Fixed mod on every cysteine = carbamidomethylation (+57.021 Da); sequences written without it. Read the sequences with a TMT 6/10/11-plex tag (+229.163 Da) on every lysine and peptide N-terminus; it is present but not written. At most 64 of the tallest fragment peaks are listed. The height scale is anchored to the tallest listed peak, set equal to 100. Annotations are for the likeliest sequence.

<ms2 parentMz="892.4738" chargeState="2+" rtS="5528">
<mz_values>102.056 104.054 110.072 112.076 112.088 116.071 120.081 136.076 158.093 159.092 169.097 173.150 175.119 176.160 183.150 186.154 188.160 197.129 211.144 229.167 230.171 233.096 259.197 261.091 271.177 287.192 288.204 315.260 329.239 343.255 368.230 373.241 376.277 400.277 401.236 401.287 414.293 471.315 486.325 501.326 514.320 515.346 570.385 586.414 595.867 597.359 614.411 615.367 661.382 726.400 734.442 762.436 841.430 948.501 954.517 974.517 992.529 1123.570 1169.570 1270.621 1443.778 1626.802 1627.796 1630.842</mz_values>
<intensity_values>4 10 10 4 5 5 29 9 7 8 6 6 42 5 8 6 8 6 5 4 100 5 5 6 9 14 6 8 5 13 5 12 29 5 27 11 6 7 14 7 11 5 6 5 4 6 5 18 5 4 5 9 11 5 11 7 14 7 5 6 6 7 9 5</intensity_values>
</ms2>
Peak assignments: 175.119 [y1]; 288.204 [y2]; 401.287 [y3]; 1169.570 [y9]; 1270.621 [y10]; 287.192 [b1]; 401.236 [b2]; 514.320 [b3]; 615.367 [b4]; 762.436 [b5]; 992.529 [b7]; 1123.570 [b8]; 158.093 [y1-NH3]; 271.177 [y2-NH3]; 597.359 [b4-H2O]; 974.517 [b7-H2O]; 259.197 [a1]; 373.241 [a2]; 486.325 [a3]; 734.442 [a5]; 233.096 [int TM]; 261.091 [int ME]; 102.056 [imm. E]; 104.054 [imm. M]; 112.088 [imm. R-NH3]; 120.081 [imm. F]; 230.171 [intact tag]
Possible peptides: {"GNITFETMMEILR": "99%"}
Formula: C75[13C]4H131N18[15N]O23S2 | Calculated monoisotopic mass: 1782.9211 Da | Precursor error: +6.7 ppm | Bond coverage: 10 of 12 | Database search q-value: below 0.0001 | Protein match: Secernin-3 (Scrn3, Q3TMH2) | Protein positions: 250-262 | Taxon: Mus musculus | Residues whose order the peaks leave open: E6-T7, M9-E10

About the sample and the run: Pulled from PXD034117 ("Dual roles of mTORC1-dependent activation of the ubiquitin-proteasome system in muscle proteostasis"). Organism of origin: Mus musculus. Sample conditions: material: skeletal muscle. Protease for the digest: trypsin. Instrument used: Q Exactive HF.